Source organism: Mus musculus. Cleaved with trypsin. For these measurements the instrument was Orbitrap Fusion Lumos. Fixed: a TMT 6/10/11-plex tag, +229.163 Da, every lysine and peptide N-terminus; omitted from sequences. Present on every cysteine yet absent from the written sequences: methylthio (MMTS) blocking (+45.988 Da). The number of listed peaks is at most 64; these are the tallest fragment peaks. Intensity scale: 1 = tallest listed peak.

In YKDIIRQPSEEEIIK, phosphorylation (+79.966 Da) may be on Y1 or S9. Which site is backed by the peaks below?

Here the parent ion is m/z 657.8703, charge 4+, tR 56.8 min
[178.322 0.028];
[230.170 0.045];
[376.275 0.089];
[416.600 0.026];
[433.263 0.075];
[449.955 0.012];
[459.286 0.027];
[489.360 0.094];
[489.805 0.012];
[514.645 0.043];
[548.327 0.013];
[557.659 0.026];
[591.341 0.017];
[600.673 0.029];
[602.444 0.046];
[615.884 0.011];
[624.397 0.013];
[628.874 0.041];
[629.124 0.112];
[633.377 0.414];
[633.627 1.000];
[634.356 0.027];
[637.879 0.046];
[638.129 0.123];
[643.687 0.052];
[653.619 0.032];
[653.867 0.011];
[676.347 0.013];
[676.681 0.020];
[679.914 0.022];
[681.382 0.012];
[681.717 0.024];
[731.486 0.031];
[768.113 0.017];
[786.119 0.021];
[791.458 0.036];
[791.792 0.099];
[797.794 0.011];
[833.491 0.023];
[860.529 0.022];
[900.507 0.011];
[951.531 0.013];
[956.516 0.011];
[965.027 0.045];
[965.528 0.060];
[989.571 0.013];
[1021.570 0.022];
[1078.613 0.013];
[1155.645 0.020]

S9 bears the modification, and the peptide is YKDIIRQPS[Phospho]EEEIIK. Judged by b6+++ at 416.600, b3++ at 433.263 and b7+++ at 459.286, the fit is to S9 and not to Y1.

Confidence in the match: near certain
Identified fragments: 376.28 y1; 489.36 y2; 602.44 y3; 731.49 y4; 860.53 y5; 989.57 y6; 433.26 b3++; 489.81 b4++; 624.40 b6++; 416.60 b6+++; 459.29 b7+++; 676.35 b12+++; 1155.65 y8-H3PO4; 833.49 y12-H3PO4++; 615.88 b6-NH3++; 679.91 b7-NH3++; 900.51 b11-H3PO4++; 965.03 b12-H3PO4++; 1021.57 b13-H3PO4++; 633.38 prec-H3PO4++++; 653.62 prec-NH3++++; 230.17 tag ion; 633.63 prec-H3PO4++++ M+1; 653.87 prec-NH3++++ M+1; 676.68 b12+++ M+1; 965.53 b12-H3PO4++ M+1